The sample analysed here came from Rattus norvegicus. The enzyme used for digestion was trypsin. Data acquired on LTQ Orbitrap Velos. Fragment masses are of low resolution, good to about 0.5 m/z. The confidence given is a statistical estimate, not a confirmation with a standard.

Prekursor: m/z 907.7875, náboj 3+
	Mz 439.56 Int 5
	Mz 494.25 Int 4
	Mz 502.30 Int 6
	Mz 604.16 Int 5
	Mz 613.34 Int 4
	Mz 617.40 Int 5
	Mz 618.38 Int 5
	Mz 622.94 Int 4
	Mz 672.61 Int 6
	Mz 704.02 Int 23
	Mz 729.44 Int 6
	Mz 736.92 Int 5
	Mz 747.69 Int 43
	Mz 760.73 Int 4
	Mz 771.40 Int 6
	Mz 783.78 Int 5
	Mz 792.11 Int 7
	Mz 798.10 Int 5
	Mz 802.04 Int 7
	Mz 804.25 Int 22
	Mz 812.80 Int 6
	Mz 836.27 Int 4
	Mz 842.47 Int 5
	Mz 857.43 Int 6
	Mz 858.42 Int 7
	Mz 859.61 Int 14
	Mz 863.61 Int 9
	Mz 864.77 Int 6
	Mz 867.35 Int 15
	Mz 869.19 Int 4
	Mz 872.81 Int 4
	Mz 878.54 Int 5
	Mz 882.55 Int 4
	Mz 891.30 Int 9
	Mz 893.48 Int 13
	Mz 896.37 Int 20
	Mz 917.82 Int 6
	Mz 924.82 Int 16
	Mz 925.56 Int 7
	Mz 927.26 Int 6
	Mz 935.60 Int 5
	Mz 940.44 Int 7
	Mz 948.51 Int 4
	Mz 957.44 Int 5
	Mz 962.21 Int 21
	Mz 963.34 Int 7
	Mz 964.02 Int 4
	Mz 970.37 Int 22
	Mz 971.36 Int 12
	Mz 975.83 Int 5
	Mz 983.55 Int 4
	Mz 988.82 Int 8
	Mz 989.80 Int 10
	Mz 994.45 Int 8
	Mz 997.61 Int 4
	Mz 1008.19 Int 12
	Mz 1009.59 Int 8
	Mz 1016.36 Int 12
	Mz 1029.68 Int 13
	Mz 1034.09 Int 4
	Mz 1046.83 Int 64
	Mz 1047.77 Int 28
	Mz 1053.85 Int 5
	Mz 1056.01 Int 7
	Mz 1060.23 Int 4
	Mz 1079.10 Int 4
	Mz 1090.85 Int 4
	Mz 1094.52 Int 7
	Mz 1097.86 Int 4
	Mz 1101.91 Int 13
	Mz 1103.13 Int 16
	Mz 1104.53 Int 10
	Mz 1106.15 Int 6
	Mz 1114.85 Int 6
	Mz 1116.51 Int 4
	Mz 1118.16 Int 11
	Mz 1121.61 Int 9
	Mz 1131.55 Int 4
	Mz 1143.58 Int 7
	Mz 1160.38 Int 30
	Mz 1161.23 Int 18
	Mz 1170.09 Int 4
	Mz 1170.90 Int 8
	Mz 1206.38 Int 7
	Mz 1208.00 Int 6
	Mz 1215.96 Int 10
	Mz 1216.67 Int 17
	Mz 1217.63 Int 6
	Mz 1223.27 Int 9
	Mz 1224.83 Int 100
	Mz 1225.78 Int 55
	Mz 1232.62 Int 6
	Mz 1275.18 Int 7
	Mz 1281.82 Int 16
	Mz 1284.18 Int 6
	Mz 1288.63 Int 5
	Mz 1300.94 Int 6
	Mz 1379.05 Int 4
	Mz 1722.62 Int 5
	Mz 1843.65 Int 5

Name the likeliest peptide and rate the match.
C(+57.02)IENLDELQSLRELDLYDNQIK, probability 99%

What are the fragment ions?
y4 (502.30), b5-NH3 (613.34), y5 (617.40), y11 2+ (704.02), y13 2+ (804.25), y7 (893.48), y15 2+ (924.82), b8-NH3 (970.37), b8-NH3 iso1 (971.36), y17 2+ (1046.83), b18-H2O 2+ or b18-NH3 2+ (1101.91), y18 2+ (1103.13), y9-NH3 (1104.53), y9 (1121.61), y19 2+ (1160.38), y20-H2O 2+ or y20-NH3 2+ (1215.96), y20 2+ (1224.83), y10-H2O (1232.62)

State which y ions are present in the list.
y4, y5, y7, y9, y11, y13, y15, y17, y18, y19 and y20.

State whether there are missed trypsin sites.
Yes, 1; the enzyme did not cut after R12.

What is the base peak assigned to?
Peak m/z 1224.83 -> y20 2+: the last 20 residues (ENLDELQSLRELDLYDNQIK), charge 2+.

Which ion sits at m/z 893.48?
The ion y7 gives the peak at m/z 893.48; it corresponds to the last 7 residues (LYDNQIK), charge 1+.